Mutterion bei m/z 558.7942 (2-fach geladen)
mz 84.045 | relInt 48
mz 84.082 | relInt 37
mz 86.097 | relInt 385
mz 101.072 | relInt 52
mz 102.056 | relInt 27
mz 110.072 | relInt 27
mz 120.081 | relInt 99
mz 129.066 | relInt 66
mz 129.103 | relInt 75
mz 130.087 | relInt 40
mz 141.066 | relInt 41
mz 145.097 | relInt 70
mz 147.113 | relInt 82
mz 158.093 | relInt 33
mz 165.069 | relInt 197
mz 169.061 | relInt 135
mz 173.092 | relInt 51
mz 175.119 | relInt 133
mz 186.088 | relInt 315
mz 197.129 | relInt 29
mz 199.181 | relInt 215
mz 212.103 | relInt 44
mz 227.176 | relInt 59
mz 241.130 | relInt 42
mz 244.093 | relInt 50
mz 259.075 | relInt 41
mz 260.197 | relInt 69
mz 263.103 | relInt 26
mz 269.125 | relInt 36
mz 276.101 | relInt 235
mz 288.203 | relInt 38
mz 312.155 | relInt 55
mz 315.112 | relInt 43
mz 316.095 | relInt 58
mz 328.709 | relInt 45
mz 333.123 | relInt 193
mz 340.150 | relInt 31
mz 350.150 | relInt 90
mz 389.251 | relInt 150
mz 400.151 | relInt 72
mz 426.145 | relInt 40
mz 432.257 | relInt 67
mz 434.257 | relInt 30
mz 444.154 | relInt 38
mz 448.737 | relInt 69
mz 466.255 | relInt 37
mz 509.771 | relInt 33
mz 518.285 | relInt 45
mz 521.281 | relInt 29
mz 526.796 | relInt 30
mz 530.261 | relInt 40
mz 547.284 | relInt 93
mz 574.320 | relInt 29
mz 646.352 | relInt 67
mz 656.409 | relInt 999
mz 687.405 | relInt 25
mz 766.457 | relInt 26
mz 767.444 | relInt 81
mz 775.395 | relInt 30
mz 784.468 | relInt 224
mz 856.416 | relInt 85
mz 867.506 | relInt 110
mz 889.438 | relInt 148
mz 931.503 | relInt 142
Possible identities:
1) GQM[Oxidation]QPGITLR: 99%
Explained intensity: 60%; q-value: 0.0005; Measured neutral mass: 1115.574 Da; Stretches of unproven order: G1-Q2, P5-I7
Peak assignments: imm. Q-17 = 84.045; imm. L/I = 86.097; imm. Q = 101.072; a2 = 158.093; b2-17 = 169.061; y1 = 175.119; b2 = 186.088; b3-64 = 269.125; internal QM[Oxidation] = 276.101; y2 = 288.203; b3-18 = 315.112; b3-17 = 316.095; y6^2 = 328.709; b3 = 333.123; y3 = 389.251; y8-64^2 = 434.257; b4-17 = 444.154; y8^2 = 466.255; y9-18^2 = 521.281; p-64^2 = 526.796; y6 = 656.409; y7-18 = 766.457; y7-17 = 767.444; y7 = 784.468; y8-64 = 867.506; y8 = 931.503

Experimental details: The sample was taken from Photorhabdus laumondii. Peptides were produced with trypsin as the protease. Data acquired on Q Exactive.